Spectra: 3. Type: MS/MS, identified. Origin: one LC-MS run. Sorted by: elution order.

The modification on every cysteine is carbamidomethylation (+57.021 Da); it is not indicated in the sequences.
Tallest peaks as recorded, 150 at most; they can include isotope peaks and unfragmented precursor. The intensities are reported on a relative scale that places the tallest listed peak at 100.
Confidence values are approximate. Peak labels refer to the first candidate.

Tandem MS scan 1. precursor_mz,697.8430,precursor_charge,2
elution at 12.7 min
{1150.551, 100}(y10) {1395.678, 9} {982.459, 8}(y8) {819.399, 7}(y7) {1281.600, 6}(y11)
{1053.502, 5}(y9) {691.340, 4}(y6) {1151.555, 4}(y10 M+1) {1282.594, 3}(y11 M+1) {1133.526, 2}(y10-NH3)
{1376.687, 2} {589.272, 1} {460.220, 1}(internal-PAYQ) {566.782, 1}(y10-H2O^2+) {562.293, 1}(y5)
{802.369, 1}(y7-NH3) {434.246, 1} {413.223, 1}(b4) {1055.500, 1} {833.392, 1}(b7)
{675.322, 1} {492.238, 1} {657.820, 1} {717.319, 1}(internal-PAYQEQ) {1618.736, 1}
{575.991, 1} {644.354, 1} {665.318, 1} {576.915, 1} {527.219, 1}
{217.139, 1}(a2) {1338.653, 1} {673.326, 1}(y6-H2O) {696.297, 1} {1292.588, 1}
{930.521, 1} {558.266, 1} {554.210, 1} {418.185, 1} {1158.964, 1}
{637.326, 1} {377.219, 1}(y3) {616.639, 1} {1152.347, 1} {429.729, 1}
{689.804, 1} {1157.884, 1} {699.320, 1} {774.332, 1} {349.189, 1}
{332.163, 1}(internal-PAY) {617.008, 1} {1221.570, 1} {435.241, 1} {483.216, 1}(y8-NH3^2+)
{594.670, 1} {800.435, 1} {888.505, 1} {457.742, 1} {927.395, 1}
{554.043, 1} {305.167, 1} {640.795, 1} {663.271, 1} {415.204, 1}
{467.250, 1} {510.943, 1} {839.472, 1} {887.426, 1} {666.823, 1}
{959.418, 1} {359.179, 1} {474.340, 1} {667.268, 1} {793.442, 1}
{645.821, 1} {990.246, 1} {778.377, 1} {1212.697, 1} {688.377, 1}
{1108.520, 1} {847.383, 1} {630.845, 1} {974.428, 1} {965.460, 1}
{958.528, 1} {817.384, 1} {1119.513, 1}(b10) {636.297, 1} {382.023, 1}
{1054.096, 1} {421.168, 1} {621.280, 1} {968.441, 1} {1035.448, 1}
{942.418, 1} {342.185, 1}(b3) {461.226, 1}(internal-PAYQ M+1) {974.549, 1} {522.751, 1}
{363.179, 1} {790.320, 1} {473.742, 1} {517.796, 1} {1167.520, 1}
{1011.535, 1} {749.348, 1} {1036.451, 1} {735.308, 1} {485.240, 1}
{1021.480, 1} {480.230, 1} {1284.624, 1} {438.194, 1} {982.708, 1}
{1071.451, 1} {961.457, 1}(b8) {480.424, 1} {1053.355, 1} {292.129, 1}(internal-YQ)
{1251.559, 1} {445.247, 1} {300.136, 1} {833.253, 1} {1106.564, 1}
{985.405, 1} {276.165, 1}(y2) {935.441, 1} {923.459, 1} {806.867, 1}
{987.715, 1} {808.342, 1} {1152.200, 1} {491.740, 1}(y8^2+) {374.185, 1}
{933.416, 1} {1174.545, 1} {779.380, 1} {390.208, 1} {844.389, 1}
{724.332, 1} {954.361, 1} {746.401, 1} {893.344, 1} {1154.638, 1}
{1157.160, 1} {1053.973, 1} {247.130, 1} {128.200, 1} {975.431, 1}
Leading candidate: IMPAYQEQGTTR (0.99)
Calculated monoisotopic mass: 1393.6660 Da
Precursor mass error: +3.9 ppm
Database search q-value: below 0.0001
Order not shown by the fragments: T11-R12

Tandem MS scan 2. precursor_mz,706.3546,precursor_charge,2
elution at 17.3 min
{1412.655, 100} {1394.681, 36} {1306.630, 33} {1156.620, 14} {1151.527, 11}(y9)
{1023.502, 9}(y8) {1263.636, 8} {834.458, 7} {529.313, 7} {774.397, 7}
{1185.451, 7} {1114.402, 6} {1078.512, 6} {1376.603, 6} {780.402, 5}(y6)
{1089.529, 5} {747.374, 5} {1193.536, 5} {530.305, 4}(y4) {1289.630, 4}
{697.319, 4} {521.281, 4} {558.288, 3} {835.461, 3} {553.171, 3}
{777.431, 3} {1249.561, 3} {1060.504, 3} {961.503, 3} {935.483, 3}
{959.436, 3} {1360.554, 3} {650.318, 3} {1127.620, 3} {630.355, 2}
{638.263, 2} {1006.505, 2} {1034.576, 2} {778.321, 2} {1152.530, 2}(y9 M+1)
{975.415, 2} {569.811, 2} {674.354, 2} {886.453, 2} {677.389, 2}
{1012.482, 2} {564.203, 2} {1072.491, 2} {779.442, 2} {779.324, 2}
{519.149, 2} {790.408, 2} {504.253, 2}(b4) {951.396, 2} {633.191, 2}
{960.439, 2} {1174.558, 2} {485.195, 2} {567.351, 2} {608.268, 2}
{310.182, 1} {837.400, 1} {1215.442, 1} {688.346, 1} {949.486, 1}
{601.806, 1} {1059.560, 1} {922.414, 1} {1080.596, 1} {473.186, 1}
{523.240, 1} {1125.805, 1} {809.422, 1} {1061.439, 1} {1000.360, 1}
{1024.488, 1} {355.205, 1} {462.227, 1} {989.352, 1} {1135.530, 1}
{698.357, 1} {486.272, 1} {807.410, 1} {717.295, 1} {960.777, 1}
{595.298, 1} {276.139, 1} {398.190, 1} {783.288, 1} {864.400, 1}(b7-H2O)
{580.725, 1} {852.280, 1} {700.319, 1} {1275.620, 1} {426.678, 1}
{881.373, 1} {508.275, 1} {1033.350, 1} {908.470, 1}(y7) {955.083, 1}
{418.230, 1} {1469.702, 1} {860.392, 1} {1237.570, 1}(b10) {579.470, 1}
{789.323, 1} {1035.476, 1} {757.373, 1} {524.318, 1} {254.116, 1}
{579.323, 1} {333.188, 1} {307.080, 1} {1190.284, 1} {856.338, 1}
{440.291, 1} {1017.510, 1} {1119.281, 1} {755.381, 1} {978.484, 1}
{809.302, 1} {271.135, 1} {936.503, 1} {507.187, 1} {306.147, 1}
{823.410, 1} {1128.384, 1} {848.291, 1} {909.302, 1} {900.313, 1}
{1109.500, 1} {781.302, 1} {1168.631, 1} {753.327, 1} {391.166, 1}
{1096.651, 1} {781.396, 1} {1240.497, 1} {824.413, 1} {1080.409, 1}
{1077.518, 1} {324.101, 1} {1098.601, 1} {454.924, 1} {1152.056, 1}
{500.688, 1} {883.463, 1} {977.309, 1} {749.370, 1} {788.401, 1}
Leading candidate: LFQDQSYQQVR (0.90)
Calculated monoisotopic mass: 1410.6892 Da
Precursor mass error: +3.9 ppm
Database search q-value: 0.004
Order not shown by the fragments: L1-F2, S6-Y7, Q8-V10

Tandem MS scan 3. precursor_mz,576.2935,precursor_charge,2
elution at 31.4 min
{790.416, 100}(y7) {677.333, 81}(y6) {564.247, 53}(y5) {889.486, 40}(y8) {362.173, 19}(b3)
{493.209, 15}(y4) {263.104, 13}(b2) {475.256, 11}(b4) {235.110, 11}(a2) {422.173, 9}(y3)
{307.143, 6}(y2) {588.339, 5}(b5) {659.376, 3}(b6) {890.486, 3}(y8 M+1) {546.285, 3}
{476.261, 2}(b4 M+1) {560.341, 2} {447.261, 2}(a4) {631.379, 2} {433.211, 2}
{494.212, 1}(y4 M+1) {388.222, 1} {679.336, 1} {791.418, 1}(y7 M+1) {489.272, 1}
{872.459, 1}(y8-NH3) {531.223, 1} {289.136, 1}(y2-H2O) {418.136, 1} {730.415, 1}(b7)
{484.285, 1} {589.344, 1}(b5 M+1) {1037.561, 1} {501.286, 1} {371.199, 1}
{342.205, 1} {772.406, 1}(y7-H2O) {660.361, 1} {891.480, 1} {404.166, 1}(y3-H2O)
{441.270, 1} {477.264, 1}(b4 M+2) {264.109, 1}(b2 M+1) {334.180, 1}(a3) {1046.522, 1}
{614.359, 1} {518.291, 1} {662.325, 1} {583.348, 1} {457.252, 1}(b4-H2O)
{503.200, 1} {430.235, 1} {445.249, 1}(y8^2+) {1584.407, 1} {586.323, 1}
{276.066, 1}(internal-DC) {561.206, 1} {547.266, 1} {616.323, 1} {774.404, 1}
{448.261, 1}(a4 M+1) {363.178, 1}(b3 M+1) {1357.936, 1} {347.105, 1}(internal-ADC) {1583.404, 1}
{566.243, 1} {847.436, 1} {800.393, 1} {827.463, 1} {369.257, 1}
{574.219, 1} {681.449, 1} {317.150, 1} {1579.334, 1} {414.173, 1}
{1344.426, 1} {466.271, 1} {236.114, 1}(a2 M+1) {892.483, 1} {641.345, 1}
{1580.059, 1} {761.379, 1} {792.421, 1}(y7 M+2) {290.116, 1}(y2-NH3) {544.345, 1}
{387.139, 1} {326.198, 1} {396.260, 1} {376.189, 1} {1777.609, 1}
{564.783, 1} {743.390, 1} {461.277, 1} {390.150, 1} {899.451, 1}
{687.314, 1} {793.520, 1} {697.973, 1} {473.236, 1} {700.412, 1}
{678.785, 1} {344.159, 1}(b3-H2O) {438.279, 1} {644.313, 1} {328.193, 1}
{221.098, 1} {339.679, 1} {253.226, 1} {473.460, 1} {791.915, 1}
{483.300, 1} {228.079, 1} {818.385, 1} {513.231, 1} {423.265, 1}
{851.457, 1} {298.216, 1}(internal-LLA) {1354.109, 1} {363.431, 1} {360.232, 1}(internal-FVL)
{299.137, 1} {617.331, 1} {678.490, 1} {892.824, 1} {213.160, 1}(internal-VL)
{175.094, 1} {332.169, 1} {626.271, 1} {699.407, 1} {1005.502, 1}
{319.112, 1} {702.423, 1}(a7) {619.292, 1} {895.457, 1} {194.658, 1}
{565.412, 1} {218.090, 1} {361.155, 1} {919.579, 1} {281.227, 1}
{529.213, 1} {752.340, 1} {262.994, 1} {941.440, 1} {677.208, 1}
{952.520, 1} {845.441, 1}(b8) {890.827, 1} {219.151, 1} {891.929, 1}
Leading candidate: DFVLLAADCK (0.99)
Calculated monoisotopic mass: 1150.5692 Da
Precursor mass error: +2.8 ppm
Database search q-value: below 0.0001
Order not shown by the fragments: D1-F2, C9-K10

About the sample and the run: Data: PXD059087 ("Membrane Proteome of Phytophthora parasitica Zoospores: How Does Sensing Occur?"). The sample was sourced from Phytophthora nicotianae. Sample conditions: material: zoospore flagella membrane fraction; time: zoospore stage; medium: V8 liquid medium, then 2% water agar for 7 days, zoospores released in water; extract: membrane-enriched (Mem-PER), SDS-PAGE gel band in-gel tryptic digest. Proteins were proteolysed with trypsin. Instrument of acquisition: timsTOF Pro.